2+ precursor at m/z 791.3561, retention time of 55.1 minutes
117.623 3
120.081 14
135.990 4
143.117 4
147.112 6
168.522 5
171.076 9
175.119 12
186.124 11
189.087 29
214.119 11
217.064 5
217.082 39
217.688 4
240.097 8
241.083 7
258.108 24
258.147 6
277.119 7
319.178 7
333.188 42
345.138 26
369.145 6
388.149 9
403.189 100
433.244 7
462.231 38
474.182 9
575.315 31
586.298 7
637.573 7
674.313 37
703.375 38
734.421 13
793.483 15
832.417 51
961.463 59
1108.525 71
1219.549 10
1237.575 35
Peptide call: SEQEFQ(+0.98)EQLESAR
Match confidence: 0.99
PTMs: deamidation on Q6
Mass error: +1.4 ppm
Share of listed intensity explained: 70%
From protein: Methylcrotonoyl-CoA carboxylase subunit alpha, mitochondrial (MCCC1, Q96RQ3)
Explained peaks: 120.081 immonium F, 175.119 y(1), 189.087 a(2), 217.082 b(2), 240.097 int EQ-H2O, 258.108 int EQ, 277.119 int EF, 333.188 y(3), 345.138 b(3), 462.231 y(4), 474.182 b(4), 575.315 y(5), 674.313 y(11)-H2O++, 703.375 y(6), 832.417 y(7), 961.463 y(8), 1108.525 y(9), 1219.549 y(10)-H2O, 1237.575 y(10)

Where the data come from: The sample originates from Homo sapiens. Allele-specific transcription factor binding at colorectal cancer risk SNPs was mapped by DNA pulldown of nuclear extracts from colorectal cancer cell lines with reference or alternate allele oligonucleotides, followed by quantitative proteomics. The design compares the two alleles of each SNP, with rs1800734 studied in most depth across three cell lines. The protease used was trypsin. Fragmentation | HCD.